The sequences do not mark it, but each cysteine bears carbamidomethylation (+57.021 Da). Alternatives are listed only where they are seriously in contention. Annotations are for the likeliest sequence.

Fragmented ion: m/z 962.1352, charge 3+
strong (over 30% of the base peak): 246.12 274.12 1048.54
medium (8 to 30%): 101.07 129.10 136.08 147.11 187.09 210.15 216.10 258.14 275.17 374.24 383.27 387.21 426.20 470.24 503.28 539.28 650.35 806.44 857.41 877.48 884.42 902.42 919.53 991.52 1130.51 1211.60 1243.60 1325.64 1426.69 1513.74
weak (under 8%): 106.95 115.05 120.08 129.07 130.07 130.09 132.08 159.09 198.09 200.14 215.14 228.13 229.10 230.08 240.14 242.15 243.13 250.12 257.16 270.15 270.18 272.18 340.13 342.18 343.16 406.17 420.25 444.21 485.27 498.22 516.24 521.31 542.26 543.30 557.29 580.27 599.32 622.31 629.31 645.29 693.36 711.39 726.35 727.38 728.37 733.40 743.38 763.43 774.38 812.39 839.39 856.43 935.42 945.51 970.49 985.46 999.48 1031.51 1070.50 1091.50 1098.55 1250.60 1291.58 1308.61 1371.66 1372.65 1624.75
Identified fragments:
147.11: y1
275.17: y2
374.24: y3
503.28: y4
650.35: y5
763.43: y6
877.48: y7
991.52: y8
1048.54: y9
1211.60: y10
1325.64: y11
1426.69: y12
1513.74: y13
274.12: b2
387.21: b3
516.24: b4
645.29: b5
902.42: b7
999.48: b8
1130.51: b9
1243.60: b10
622.31: b10++
1371.66: b11
129.10: y1-H2O
130.09: y1-NH3
257.16: y2-H2O
258.14: y2-NH3
485.27: y4-H2O
1031.51: y9-NH3
1308.61: y11-NH3
1624.75: y14-NH3
812.39: y14-H2O++
884.42: b7-H2O
246.12: a2
198.09: int. QS-H2O
200.14: int. NL-CO
215.14: int. IE-CO
216.10: int. QS
228.13: int. NL
229.10: int. PM
242.15: int. LQ
243.13: int. IE
342.18: int. PML
470.24: int. PMLQ
101.07: imm Q
120.08: imm F
136.08: imm Y
159.09: imm W
Leading candidate: SWIEEKEPMLQSTNYGNNLFEVQK
Posterior probability: 0.99
Modifications: none | Elemental formula: C128H194N32O42S | Error: +3.1 ppm | Explained intensity: 65% | From protein: Spectrin beta chain (LOC116290061, A0A6P8HCV3) | Observed mass: 2883.384 Da

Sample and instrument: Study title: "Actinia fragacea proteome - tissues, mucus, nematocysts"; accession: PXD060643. This one is from Actinia fragacea. Conditions of this sample: extract: SDT buffer protein extract, trypsin digest. The peptides result from digestion with trypsin. MS/MS on Q Exactive HF, fragmentation by HCD.